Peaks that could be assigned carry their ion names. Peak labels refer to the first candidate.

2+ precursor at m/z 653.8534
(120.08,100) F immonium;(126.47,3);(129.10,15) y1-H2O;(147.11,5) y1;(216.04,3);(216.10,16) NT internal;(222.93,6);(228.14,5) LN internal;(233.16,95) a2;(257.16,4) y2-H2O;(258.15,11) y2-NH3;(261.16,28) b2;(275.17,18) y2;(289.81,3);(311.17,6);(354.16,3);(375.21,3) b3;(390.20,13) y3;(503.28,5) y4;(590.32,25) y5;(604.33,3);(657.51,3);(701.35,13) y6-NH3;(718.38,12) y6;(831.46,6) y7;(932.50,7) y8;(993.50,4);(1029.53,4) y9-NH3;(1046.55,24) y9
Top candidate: FLNTLQSLDQK (0.99)
PTMs: none; Formula: C58H95N15O19; Monoisotopic mass: 1305.6929 Da; Precursor error: -0.5 ppm; Share of listed intensity explained: 92%; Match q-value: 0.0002; Measured neutral mass: 1305.692 Da; Residues the ladder does not order: F1-L2

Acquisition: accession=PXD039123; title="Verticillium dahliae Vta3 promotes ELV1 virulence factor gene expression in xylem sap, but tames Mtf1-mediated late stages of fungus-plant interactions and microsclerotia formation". The sample was taken from Verticillium dahliae JR2. Sample conditions: strain: JR2; material: mycelium; medium: potato dextrose medium; time: 5 days growth; extract: GFP-Trap pull-down eluate. The sample was digested using trypsin. The peptides were measured on Q Exactive HF. Multiply charged fragments may be listed at their singly charged m/z, since the data were charge-deconvoluted.